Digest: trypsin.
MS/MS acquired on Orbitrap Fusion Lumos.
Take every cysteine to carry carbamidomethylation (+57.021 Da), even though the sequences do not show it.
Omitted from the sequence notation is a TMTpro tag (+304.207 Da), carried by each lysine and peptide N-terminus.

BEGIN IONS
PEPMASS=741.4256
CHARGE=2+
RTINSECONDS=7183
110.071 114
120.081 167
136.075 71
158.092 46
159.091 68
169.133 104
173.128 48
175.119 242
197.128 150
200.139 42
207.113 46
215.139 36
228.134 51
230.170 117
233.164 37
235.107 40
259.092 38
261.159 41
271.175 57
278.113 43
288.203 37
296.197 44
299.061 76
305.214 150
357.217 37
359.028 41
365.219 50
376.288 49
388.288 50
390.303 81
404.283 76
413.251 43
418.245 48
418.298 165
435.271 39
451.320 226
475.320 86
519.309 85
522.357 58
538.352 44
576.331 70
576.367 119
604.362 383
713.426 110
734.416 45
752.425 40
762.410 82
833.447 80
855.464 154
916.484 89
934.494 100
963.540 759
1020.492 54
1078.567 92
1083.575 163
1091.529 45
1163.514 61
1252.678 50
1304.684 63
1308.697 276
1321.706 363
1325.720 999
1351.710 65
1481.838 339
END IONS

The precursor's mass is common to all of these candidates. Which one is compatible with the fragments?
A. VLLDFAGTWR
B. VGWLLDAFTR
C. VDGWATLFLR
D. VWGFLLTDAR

Final answer: C, VDGWATLFLR. How many b and y ions match? 3 for A, 4 for B, 11 for C and 4 for D.

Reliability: 0.99
Peaks accounted for:
ion	m/z
y1	175.119
y2	288.203
y3	435.271
y8	963.540
y9	1078.567
b1	404.283
b2	519.309
b3	576.331
b4	762.410
b5	833.447
b6	934.494
y1-17	158.092
y2-17	271.175
y3-17	418.245
b6-18	916.484
a1	376.288
a4	734.416
precursor	1481.838
immonium F	120.081
immonium W	159.091
cleaved tag	305.214